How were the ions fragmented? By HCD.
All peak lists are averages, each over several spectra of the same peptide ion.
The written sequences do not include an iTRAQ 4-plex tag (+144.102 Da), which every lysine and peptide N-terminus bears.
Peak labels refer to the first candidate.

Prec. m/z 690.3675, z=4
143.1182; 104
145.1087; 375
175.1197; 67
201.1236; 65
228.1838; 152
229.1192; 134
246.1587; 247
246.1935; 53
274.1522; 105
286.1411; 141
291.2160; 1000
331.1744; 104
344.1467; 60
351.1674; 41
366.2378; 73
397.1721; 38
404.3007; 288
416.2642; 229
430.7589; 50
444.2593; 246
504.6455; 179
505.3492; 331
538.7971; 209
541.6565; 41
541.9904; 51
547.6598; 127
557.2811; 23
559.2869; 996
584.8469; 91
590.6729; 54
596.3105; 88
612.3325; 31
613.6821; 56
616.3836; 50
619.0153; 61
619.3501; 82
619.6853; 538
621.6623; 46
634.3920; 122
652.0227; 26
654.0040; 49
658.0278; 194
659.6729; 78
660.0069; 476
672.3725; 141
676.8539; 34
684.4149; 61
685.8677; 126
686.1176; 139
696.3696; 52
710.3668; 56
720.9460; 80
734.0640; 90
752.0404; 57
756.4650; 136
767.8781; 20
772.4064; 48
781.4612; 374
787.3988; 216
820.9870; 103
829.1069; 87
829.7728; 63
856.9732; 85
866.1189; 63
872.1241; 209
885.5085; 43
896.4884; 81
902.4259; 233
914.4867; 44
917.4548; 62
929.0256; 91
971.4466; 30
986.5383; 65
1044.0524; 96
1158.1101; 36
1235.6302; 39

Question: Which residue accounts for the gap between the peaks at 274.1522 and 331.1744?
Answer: The observed gap, 57.0222, agrees with the residue mass of glycine (G), 57.0215.

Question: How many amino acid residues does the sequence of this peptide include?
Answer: 19 amino acid residues.

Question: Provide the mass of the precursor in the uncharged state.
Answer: Applying (m/z − 1.00728) × 4 yields 2757.441 Da.

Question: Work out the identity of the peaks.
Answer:
ion	m/z
y(1)+ +K	291.2160
y(2)+ +L	404.3007
y(3)+ +T	505.3492
y(4)+ +E	634.3920
y(5)+ +F	781.4612
y(6)+ +D	896.4884
y(7)++ +K	584.8469
y(8)++ +K	720.9460
y(9)++ +A	756.4650
y(9)+++	504.6455
y(10)++ +E	820.9870
y(10)+++	547.6598
y(11)++ +E	885.5085
y(11)+++	590.6729
y(12)++ +S	929.0256
y(12)+++	619.6853
y(13)++ +D	986.5383
y(13)+++	658.0278
y(14)++ +D	1044.0524
y(14)+++	696.3696
y(15)+++ +I	734.0640
y(16)++ +D	1158.1101
y(16)+++	772.4064
y(18)+++ +GL	829.1069
b(1)+ +E	274.1522
b(2)+ +G	331.1744
b(3)+ +L	444.2593
b(4)+ +D	559.2869
b(5)+ +I	672.3725
b(6)+ +D	787.3988
b(7)+ +D	902.4259
b(13)+++	621.6623
b(14)+++ +D	660.0069
b(16)+++ +FE	752.0404
y(4)-H2O+	616.3836
b(8)-H2O+	971.4466
a(1)+	246.1587
a(3)+	416.2642
parent-H2O++++	685.8677
parent-NH3++++	686.1176
int. LD-CO	201.1236
int. LD	229.1192
int. GLD	286.1411
int. DID	344.1467
cleaved tag	145.1087

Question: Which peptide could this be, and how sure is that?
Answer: EGLDIDDSEEAKKDFETLK - firm, 99%

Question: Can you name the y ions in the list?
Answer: y1, y2, y3, y4, y5, y6, y7, y8, y9, y10, y11, y12, y13, y14, y15, y16 and y18.